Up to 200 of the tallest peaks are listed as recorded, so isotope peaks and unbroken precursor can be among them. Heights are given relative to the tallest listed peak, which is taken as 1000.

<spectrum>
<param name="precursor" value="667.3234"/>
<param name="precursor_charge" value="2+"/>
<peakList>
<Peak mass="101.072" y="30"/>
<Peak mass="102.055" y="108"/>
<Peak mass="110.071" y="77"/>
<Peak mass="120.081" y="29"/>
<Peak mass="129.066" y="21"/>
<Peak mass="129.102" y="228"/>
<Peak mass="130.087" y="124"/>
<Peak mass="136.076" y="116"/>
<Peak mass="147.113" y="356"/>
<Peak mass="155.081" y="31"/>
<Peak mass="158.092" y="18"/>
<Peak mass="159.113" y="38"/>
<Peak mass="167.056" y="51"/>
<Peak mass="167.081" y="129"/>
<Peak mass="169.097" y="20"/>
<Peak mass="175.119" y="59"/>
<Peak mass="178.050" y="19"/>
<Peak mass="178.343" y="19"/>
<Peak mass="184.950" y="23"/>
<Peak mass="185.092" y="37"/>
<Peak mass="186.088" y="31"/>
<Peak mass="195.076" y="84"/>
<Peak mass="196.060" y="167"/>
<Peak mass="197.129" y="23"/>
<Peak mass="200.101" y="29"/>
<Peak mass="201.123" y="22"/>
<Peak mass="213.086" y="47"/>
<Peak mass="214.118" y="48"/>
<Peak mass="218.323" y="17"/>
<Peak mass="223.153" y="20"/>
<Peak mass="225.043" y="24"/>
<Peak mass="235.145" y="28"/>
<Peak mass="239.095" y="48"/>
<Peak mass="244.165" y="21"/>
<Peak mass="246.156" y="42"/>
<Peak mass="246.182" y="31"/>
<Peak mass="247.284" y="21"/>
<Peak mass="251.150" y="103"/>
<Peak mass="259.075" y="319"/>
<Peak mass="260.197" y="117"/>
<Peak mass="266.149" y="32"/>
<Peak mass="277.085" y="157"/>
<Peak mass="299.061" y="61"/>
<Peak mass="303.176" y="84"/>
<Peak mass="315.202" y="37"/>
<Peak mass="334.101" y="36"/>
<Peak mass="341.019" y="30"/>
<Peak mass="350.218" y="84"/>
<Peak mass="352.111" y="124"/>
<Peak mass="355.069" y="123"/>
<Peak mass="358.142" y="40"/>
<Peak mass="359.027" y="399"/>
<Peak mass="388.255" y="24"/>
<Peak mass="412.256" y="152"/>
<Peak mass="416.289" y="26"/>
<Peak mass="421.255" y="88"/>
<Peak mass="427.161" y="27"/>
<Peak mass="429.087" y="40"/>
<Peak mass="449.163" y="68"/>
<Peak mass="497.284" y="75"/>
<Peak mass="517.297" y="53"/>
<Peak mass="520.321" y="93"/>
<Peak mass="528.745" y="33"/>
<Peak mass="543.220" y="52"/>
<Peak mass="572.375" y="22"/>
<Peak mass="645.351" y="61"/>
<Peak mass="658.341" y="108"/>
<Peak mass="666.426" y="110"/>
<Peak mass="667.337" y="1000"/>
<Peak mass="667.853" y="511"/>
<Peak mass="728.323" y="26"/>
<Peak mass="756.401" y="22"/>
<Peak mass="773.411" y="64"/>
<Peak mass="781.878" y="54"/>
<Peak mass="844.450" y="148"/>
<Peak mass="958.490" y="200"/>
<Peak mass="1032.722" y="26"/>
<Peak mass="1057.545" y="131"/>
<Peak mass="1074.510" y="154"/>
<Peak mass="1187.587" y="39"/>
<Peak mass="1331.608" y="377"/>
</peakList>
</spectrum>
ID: EM(ox)VNAQQEQIK
Reliability: 99%
PTMs: oxidation on M2
Chemical formula: C54H92N16O21S
Theoretical neutral mass: 1332.6344 Da
Precursor mass error: -1.6 ppm
Bonds covered: 9 of 10
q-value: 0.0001
Observed mass: 1332.632 Da
Fragment matches:
147.113 y1
260.197 y2
388.255 y3
517.297 y4
645.351 y5
773.411 y6
844.450 y7
958.490 y8
277.085 b2
129.102 y1-H2O
130.087 y1-NH3
213.086 b2-CH4SO
259.075 b2-H2O
358.142 b3-H2O
543.220 b5-H2O
102.055 a1
101.072 immonium Q

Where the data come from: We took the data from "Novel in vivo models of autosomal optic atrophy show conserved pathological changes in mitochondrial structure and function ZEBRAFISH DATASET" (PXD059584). The sample under study is from Danio rerio. 25 larval heads lysed in LYSE buffer with beads and sonication; iST kit (PreOmics) digestion; C18 nano-LC (Ultimate 3000 RSLCnano) on Q Exactive, HCD; MaxQuant label-free quantification. Recorded for this sample: material: larval heads. Proteins were proteolysed with trypsin. The mass spectrometer was Q Exactive. Charge deconvolution was applied to those fragments whose charge was readable.